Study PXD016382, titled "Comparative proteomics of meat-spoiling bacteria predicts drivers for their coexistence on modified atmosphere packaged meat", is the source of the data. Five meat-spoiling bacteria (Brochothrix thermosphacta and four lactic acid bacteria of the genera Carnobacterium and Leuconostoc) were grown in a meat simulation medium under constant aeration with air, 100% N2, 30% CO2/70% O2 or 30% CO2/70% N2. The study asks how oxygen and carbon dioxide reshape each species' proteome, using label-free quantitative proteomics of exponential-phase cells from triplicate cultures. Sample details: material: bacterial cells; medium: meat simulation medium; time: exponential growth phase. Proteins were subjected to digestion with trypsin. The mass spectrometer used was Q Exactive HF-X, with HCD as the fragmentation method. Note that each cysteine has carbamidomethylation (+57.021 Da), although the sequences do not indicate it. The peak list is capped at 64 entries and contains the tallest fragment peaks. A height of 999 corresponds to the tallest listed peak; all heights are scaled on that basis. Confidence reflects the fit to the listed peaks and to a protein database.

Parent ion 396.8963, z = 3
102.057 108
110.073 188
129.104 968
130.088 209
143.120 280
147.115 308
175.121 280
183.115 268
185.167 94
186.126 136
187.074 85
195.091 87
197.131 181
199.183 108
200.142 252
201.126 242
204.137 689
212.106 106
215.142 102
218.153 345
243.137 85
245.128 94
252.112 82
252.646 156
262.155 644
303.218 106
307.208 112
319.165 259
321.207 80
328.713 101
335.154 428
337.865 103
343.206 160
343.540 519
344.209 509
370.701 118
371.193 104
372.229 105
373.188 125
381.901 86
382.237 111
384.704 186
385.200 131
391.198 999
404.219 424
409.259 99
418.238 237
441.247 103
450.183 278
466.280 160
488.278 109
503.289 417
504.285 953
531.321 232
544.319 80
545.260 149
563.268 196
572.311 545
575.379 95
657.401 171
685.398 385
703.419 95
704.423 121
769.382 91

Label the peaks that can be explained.
102.057 (Imm-E) | 175.121 (y(1)) | 245.128 (y(2)-NH3) | 252.646 (y(4) 2+) | 262.155 (y(2)) | 343.206 (b(7) 2+) | 373.188 (y(3)-H2O) | 391.198 (y(3)) | 504.285 (y(4)) | 544.319 (a(6)) | 572.311 (b(6)) | 657.401 (a(7)) | 685.398 (b(7))

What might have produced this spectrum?
- KLESGGIIESR (very high)

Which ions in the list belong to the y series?
y1, y2, y3 and y4.

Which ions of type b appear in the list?
b6 and b7.

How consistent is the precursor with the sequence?
Using the theoretical m/z of 396.8909, one obtains an error of +13.5 ppm.